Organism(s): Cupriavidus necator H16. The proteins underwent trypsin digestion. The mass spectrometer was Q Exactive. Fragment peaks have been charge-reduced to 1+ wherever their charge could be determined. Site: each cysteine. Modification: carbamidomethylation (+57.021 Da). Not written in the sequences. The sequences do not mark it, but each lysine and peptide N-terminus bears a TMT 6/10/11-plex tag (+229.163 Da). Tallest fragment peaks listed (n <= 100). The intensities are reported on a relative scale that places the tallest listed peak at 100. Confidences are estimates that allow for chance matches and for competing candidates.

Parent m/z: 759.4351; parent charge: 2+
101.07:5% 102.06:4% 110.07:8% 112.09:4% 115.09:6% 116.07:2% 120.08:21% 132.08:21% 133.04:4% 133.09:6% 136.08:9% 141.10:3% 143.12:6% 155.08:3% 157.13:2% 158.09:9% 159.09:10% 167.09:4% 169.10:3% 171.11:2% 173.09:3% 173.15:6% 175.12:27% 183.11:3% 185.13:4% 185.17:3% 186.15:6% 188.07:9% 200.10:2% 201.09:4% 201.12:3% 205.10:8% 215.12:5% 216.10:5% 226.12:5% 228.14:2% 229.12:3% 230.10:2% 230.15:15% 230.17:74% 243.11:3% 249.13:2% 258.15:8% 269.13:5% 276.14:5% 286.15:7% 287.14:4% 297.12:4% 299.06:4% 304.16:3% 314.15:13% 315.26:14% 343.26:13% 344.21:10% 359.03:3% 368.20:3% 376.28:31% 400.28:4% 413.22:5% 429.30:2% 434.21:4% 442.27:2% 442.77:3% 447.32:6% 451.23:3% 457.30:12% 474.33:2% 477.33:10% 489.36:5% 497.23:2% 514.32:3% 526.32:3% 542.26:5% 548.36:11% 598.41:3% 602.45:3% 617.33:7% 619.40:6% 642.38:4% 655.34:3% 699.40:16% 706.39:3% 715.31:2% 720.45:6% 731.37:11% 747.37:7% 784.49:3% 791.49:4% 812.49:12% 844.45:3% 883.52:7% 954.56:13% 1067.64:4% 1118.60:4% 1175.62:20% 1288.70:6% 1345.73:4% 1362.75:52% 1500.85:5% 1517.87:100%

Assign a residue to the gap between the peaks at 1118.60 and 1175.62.
It works out to 57.02, which fits glycine (G) (residue mass 57.02).

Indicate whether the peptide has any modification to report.
No, nothing to report.

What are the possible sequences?
IGGGQGIAAIFER
Assignment confidence: confident
Alternative assignments: none in contention

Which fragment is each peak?
101.07: immonium Q; 102.06: immonium E; 112.09: immonium R-NH3; 120.08: immonium F; 158.09: y1-NH3; 175.12: y1; 230.17: intact tag; 243.11: internal GGQ; 286.15: y2-H2O; 287.14: y2-NH3; 304.16: y2; 315.26: a1; 343.26: b1; 400.28: b2; 429.30: a3; 434.21: y3-NH3; 451.23: y3; 457.30: b3; 514.32: b4; 642.38: b5; 699.40: b6; 706.39: y6; 784.49: a7; 812.49: b7; 883.52: b8; 954.56: b9; 1067.64: b10; 1118.60: y11; 1175.62: y12; 1517.87: precursor

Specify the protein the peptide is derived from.
Beta-ketothiolase BktB (bktB, Q0KBP1), residues 381 to 393.